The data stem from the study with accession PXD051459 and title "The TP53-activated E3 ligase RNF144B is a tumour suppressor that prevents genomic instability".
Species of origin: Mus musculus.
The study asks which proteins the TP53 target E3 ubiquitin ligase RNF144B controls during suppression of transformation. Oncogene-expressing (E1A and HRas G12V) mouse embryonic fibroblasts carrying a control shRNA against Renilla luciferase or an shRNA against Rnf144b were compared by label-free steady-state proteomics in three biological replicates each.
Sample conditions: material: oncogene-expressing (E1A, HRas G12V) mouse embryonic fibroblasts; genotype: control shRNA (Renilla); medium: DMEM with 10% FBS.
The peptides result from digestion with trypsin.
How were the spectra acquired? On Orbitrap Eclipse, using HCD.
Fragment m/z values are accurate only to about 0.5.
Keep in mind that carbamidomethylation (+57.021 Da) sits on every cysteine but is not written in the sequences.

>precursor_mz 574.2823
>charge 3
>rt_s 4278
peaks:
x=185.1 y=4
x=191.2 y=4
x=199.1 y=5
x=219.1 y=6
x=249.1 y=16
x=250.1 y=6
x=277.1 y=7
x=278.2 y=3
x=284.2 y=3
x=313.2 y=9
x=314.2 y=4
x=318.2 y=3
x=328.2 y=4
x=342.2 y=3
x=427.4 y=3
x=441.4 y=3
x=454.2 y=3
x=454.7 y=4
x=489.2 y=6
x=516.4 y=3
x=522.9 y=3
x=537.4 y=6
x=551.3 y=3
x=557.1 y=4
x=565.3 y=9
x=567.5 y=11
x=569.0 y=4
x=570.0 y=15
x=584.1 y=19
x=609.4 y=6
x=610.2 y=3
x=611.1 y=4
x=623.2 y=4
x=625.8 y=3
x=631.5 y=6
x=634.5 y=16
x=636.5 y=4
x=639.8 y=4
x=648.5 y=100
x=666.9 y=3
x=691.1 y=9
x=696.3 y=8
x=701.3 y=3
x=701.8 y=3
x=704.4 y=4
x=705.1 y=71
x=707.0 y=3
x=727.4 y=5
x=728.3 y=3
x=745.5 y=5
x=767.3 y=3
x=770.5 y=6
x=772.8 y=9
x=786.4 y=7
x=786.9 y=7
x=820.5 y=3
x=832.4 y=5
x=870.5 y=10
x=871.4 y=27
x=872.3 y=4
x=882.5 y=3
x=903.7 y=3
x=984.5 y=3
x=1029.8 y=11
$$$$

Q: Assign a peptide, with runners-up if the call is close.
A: RILALCMGNHELYM
Est. probability: 0.99
Next best: none

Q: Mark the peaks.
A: 313.2 y2, 634.5 y10++, 567.5 b5, 727.4 b6, 1029.8 b9, 584.1 b10++, 648.5 b11++, 705.1 b12++, 537.4 y4-H2O

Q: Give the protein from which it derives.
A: Moesin (Msn, P26041), residues 279 to 292; the same sequence is also encoded elsewhere (other genes: 1).

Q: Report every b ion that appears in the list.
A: b5, b6, b9, b10, b11 and b12.

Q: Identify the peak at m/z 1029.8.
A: The peak at m/z 1029.8 is b9: the first 9 residues (RILALCMGN), charge 1+.

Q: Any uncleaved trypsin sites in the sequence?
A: The sequence shows 1: after R1.